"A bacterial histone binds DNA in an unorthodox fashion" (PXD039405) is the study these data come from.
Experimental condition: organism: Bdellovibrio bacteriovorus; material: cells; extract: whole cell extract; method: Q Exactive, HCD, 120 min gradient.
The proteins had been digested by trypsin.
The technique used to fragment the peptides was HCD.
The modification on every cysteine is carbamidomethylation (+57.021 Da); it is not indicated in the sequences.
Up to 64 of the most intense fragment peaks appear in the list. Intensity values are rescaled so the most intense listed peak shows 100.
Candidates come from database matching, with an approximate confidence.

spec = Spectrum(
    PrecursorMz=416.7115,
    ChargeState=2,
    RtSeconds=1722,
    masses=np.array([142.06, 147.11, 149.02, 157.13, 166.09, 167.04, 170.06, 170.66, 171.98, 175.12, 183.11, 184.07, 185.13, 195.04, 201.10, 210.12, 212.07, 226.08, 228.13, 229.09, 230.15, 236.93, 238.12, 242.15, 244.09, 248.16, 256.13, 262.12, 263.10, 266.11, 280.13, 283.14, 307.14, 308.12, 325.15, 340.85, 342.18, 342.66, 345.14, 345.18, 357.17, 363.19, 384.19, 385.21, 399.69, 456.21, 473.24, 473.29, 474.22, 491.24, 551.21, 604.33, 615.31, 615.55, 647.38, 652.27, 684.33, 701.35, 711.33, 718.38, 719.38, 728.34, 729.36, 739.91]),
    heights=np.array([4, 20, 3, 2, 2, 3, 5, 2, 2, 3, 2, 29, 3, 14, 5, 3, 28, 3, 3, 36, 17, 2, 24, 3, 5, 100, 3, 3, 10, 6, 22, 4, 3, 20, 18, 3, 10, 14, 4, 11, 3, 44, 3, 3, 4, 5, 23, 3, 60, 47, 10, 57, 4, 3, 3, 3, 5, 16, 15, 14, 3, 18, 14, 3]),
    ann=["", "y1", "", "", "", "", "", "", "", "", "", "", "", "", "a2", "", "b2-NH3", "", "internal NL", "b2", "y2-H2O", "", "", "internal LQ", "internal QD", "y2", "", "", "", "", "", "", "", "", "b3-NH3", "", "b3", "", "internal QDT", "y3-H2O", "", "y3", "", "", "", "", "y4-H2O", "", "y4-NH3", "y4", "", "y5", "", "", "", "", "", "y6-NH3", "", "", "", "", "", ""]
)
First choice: NNLQDTK
Estimated probability: 99%
Modifications: none
Elemental formula: C33H57N11O14
Monoisotopic mass: 831.4086 Da
Bonds covered: 5 of 6
Protein: DM2 domain-containing protein (B9G79_12140, A0A1Z3N9W9)
Organism: Bdellovibrio bacteriovorus
Measured neutral mass: 831.408 Da
Order not shown by the fragments: none